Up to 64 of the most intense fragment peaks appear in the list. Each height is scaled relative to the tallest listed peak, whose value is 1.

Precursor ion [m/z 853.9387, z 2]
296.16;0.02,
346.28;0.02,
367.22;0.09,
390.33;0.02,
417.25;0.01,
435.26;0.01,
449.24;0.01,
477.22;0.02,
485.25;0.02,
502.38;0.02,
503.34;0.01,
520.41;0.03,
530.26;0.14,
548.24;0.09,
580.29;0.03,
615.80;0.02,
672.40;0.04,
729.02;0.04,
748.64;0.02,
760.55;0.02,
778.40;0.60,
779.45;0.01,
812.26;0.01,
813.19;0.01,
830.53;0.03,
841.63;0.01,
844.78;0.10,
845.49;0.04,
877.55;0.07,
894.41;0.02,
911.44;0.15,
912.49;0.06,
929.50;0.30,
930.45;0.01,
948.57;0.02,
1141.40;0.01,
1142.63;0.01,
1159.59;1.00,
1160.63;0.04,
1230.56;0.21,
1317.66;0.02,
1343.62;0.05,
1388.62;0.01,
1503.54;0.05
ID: YSILAPNAVPSGFADGK 99%
PTMs: none
Formula: C78H119N19O24
Share of listed intensity explained: 86%
Bonds covered: 10 of 16
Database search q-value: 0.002
Neutral mass: 1705.863 Da
Residues whose order the peaks leave open: Y1-S2, P6-N7, P10-F13, G16-K17
Labelled peaks: b4 at 477.22; b5-18 at 530.26; b5 at 548.24; y12^2+ at 580.29; y13^2+ at 615.80; y14^2+ at 672.40; y15^2+ at 729.02; y8-18 at 760.55; y8 at 778.40; y8 iso1 at 779.45; b8 at 830.53; precursor-18^2+ at 844.78; y9 at 877.55; b9-18 at 911.44; b9 at 929.50; y10 at 948.57; y12 at 1159.59; y12 iso1 at 1160.63; y13 at 1230.56; b13 at 1317.66; y14 at 1343.62; b14 at 1388.62; b15 at 1503.54

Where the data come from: Taxon: Doryteuthis pealeii. Sample conditions: extract: SDS-PAGE in-gel tryptic digest. Protease used: trypsin. Recorded with CID fragmentation (instrument: LTQ Orbitrap). Fragments were measured at unit resolution, so match them within 0.5 m/z.